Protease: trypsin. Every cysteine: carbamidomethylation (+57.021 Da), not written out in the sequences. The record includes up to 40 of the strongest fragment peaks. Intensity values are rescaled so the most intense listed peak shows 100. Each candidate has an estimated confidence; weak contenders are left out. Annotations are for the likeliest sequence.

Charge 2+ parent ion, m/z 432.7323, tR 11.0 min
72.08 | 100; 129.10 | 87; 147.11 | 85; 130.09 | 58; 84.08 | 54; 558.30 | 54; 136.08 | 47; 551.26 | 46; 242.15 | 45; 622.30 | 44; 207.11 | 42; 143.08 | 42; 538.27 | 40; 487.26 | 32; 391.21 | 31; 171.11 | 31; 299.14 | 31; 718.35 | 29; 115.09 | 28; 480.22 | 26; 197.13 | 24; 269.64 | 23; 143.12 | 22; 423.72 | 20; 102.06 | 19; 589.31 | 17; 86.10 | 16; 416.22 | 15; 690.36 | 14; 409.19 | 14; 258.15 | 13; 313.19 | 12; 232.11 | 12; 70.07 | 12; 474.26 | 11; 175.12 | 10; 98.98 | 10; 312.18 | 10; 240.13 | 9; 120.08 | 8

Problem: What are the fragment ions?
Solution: 129.10 [y(1)-H2O] | 147.11 [y(1)] | 130.09 [y(1)-NH3] | 84.08 [Imm-K-NH3] | 207.11 [a(2)] | 391.21 [b(3)] | 718.35 [b(6)] | 423.72 [precursor-H2O++] | 102.06 [Imm-E] | 589.31 [b(5)] | 690.36 [a(6)] | 258.15 [y(2)-H2O] | 70.07 [Imm-P] | 474.26 [y(4)] | 120.08 [Imm-F]

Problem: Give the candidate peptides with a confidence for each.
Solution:
1. SFRPTEK	good
Likely co-fragmented peptide: AAVAAASM[Oxidation]R, 2+, precursor 432.22. Ions: 143.08 [b(2)] | 175.12 [y(1)] | 242.15 [b(3)] | 313.19 [b(4)] | 409.19 [y(3)] | 480.22 [y(4)] | 551.26 [y(5)] | 622.30 [y(6)]